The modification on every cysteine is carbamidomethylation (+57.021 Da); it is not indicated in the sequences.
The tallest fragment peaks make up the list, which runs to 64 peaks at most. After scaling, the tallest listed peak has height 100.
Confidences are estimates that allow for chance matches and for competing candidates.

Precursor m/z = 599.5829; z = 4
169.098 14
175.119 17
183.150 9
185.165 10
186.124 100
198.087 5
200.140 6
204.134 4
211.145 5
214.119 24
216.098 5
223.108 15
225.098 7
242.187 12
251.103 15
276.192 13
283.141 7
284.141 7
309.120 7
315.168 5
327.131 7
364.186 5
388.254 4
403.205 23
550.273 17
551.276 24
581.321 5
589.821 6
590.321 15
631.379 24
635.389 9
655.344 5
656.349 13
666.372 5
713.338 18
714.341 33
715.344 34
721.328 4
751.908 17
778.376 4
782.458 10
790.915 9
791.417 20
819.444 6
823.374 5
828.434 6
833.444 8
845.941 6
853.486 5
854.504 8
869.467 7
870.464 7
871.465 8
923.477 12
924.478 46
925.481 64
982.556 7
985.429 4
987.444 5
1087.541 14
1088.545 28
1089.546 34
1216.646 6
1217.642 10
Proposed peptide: KALDAAGLQGVHLGGNYVSGVALGK, 0.90
Modifications: none; Formula: C106H175N31O32; Theoretical neutral mass: 2394.3019 Da; Error: +0.2 ppm; Explained intensity: 24%; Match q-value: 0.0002; From protein: Protoporphyrinogen oxidase (Ppx1, Q9T0P9); Organism: Chlamydomonas reinhardtii; Neutral mass: 2394.302 Da
Fragment ions: 186.124 is y2-H2O | 631.379 is y7 | 751.908 is b16 2+ | 590.321 is y18 3+ | 1217.642 is y13-NH3 | 833.444 is b17 2+ | 819.444 is y17-H2O 2+ | 1216.646 is y13-H2O | 200.140 is b2 | 828.434 is y17 2+ | 581.321 is b12 2+ | 666.372 is b14 2+ | 204.134 is y2 | 388.254 is y4

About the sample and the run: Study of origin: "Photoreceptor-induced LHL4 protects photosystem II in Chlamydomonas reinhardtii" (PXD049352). This one is from Chlamydomonas reinhardtii. For digestion, trypsin was used. Which instrument? Orbitrap Exploris 480.